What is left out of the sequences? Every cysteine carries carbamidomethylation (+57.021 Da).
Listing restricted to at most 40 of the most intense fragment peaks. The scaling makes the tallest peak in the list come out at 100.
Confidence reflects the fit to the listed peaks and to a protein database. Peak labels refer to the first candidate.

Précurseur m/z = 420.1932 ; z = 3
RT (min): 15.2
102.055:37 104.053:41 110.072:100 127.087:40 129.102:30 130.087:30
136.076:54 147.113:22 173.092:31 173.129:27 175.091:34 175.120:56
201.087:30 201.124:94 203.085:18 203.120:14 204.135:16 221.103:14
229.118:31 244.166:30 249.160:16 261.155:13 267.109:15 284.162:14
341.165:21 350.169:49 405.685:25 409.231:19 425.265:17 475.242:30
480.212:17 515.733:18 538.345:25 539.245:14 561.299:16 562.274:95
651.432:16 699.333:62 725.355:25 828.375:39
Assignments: y1 +R (175.120), y3 +WN (475.242), y4 +S (562.274), y5 +H (699.333), y5++ (350.169), y6 +E (828.375), y7++ +M (480.212), y8++ +A (515.733), b2 +VE (229.118), y5-H2O++ (341.165), y6-H2O++ (405.685), a2 (201.124), int(EA-CO) (173.092), int(AM-CO) (175.091), int(EA) (201.087), int(AM) (203.085), int(EH) (267.109), imm. E (102.055), imm. M (104.053), imm. H (110.072)
Peptide: VEAMEHSWNR
Posterior probability: 0.99
Runners-up: n/a
PTMs: none
Chemical formula: C53H79N17O17S
Calculated monoisotopic mass: 1257.5561 Da
Mass error: +1.4 ppm
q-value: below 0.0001
Order not fixed by the main ion series: V1-E2, W8-N9

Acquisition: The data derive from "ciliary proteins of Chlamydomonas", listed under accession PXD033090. organism=Chlamydomonas reinhardtii. Experimental condition: strain: 21gr (CC-1690, mt+); genotype: wild type; material: cilia. Digested with trypsin. Acquisition details: instrument Q Exactive HF, fragmentation HCD.